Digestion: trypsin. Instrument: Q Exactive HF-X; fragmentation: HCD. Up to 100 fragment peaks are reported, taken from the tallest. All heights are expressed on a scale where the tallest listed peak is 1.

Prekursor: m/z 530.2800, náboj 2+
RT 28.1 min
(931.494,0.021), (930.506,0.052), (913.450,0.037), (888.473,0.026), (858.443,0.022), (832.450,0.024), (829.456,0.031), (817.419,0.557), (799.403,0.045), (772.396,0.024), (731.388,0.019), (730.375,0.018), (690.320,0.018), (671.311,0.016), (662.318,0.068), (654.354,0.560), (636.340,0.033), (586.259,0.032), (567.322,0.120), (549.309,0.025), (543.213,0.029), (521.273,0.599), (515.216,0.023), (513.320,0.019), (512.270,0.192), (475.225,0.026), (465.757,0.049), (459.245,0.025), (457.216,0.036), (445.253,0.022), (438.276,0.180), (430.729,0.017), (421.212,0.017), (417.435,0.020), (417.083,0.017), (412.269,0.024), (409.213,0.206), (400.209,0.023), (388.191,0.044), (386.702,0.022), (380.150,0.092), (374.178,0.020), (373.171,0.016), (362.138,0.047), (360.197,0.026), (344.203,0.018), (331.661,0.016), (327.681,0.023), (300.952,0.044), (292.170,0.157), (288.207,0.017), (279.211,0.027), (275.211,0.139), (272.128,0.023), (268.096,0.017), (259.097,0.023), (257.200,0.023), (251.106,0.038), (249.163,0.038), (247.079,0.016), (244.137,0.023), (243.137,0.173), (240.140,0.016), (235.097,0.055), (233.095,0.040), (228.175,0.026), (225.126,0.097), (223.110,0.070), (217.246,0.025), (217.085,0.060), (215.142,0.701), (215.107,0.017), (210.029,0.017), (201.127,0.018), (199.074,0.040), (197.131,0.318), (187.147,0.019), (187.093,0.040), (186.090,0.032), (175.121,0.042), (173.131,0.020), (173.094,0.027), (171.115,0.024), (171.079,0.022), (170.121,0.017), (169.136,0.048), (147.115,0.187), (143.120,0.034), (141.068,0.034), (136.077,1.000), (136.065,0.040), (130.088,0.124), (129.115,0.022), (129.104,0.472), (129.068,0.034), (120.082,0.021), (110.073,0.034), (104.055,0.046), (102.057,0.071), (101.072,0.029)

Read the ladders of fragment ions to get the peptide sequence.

The 2+ precursor at m/z 530.2800 corresponds to a neutral mass of 1058.545 Da.

y series from the C-terminal end, starting value H2O + H+ (19.018):
y1 147.115: +128.097 = K
y2 275.211: +128.096 = K
y3 438.276: +163.065 = Y
y4 567.322: +129.046 = E
y5 654.354: +87.032 = S
y6 817.419: +163.065 = Y
y7 930.506: +113.087 = L/I
What remains between the final y ion and the whole peptide (MH+)? 129.05 = E

Peptide: ELYSEYKK | calculated mass: 1058.528 Da. These steps cannot tell L from I.

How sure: 0.99
Ions assigned:
102.057 → a1
129.104 → y1-H2O
130.088 → y1-NH3
136.077 → imm. Y
147.115 → y1
199.074 → int SE-H2O
215.142 → a2
217.085 → int SE
223.110 → int YS-CO
225.126 → b2-H2O
233.095 → int YS-H2O
243.137 → b2
251.106 → int YS
257.200 → y2-H2O
275.211 → y2
292.170 → int YK
327.681 → y5(2+)
362.138 → int YSE-H2O
380.150 → int YSE
388.191 → b3-H2O
400.209 → y6-H2O(2+)
409.213 → y6(2+)
421.212 → int EYK
438.276 → y3
465.757 → y7(2+)
475.225 → b4-H2O
521.273 → prec-H2O(2+)
543.213 → int YSEY
549.309 → y4-H2O
567.322 → y4
636.340 → y5-H2O
654.354 → y5
799.403 → y6-H2O
817.419 → y6
930.506 → y7